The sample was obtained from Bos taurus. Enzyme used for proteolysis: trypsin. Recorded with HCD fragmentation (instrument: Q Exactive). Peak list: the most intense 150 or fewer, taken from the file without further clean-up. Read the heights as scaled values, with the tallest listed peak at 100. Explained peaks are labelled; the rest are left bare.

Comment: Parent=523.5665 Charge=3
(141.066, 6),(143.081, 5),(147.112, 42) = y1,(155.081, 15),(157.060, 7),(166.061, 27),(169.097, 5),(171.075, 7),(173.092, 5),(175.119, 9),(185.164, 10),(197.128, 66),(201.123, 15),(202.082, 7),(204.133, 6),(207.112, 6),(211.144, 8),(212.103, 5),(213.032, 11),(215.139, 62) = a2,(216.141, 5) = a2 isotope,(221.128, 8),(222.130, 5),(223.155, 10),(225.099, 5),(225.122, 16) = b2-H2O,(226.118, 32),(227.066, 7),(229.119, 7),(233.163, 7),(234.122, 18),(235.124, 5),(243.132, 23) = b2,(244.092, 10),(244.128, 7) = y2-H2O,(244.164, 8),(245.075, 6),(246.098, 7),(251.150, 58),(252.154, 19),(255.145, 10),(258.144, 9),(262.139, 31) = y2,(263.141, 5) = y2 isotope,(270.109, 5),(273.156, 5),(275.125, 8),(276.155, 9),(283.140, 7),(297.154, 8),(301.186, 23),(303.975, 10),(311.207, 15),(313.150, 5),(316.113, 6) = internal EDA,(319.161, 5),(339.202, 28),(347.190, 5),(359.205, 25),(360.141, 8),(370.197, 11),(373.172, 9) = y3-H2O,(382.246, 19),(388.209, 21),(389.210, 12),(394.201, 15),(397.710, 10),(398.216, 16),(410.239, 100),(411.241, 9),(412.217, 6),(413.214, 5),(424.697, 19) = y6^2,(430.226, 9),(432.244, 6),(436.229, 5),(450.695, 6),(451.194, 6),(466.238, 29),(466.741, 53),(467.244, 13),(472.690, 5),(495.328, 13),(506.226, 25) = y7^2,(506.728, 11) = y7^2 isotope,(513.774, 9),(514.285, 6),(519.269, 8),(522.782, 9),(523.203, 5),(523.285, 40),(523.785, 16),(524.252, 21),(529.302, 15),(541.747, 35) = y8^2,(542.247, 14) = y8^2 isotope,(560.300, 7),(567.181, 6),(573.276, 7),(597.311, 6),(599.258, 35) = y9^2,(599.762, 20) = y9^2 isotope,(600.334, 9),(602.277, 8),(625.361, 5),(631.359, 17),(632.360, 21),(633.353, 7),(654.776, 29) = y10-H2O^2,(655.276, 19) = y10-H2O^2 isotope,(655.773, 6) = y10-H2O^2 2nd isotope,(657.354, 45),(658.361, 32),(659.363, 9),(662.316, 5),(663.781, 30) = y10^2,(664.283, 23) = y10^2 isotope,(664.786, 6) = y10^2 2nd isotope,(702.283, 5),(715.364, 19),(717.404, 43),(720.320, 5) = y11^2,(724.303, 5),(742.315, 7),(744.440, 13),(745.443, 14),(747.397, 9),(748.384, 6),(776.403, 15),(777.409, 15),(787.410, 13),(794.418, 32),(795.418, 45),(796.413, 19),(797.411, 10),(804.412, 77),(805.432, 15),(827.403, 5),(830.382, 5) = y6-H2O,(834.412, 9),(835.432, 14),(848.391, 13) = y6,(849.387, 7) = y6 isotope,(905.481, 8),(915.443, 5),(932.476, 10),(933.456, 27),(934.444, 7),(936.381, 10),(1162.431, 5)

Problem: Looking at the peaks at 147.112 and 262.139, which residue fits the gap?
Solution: The two peaks differ by 115.027; this matches aspartate (D), residue mass 115.027.

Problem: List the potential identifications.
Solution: ELEDAYWRDEDK
ID confidence: confident
Alternatives: nothing close
Looks chimeric with: LEGDLSLGDK, 2+, precursor 523.77. Ions: y3 319.161, y4 432.244, y6 632.360, y8 804.412, y9 933.456